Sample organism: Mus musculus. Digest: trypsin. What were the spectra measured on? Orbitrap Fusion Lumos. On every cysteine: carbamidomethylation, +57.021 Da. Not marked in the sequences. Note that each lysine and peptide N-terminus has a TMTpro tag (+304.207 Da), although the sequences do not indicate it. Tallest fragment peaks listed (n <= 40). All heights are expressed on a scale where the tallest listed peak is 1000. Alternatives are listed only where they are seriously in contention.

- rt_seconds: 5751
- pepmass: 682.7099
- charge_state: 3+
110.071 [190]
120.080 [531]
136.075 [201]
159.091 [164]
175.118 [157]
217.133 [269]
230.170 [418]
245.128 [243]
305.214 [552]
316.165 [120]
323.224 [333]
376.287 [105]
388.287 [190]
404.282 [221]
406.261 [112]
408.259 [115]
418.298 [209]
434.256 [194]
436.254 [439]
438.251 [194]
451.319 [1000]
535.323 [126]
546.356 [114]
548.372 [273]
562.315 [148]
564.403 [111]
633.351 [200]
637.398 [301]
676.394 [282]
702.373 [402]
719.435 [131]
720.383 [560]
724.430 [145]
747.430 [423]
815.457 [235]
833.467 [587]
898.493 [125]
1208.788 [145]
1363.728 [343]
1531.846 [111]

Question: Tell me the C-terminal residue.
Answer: Lysine (K).

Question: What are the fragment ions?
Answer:
451.32  y1
637.40  y2
724.43  y3
898.49  y5
434.26  b1
562.32  b2
633.35  b3
720.38  b4
833.47  b5
702.37  b4-H2O
815.46  b5-H2O
406.26  a1
217.13  internal PF-CO
245.13  internal PF
316.17  internal PFA
120.08  immonium F
159.09  immonium W
305.21  cleaved tag

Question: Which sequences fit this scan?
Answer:
* EQASLPFASSSWK - firm

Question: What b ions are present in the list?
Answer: b1, b2, b3, b4 and b5.

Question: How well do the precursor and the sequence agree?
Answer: The m/z should be 682.7099 in theory, so the error is 0.0 ppm.